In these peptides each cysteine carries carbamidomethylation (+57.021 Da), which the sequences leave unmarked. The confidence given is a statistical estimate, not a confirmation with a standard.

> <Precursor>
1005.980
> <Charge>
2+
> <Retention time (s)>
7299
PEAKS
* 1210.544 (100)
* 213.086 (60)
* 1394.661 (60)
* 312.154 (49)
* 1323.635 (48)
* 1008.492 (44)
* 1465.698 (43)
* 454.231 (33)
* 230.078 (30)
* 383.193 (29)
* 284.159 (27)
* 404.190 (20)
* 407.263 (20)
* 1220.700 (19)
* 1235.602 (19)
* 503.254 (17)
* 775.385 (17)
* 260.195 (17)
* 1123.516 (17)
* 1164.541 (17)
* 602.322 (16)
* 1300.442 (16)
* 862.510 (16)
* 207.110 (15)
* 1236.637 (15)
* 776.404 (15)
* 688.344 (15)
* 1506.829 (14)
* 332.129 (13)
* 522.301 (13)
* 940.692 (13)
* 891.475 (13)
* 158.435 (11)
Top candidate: AYPDVAALSDGYWVVS(fo)NR (confidence 85%)
Mods: formylation on S16; Formula: C91H131N23O29; Intensity explained: 68%; Order not shown by the fragments: A1-V5, G11-W13, S16-R18
Explained peaks:
  404.190 y3
  503.254 y4
  602.322 y5
  1008.492 y8
  1123.516 y9
  1210.544 y10
  1323.635 y11
  1394.661 y12
  1465.698 y13
  688.344 b7
  207.110 a2
  213.086 PD internal
  230.078 S(fo)N internal
  312.154 PDV internal
  383.193 PDVA internal
  454.231 PDVAA internal

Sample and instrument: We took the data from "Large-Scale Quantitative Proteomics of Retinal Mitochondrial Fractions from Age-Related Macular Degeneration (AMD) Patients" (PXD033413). This sample is of Homo sapiens origin. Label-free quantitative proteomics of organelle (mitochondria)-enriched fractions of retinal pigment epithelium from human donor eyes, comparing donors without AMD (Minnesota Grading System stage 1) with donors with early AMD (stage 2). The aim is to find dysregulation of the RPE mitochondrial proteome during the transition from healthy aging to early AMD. Conditions of this sample: material: retinal pigment epithelium, organelle-enriched fraction; clinical group: no AMD (Minnesota Grading System stage 1). Protease used: trypsin. Tandem mass spectra were obtained on Orbitrap Fusion Lumos.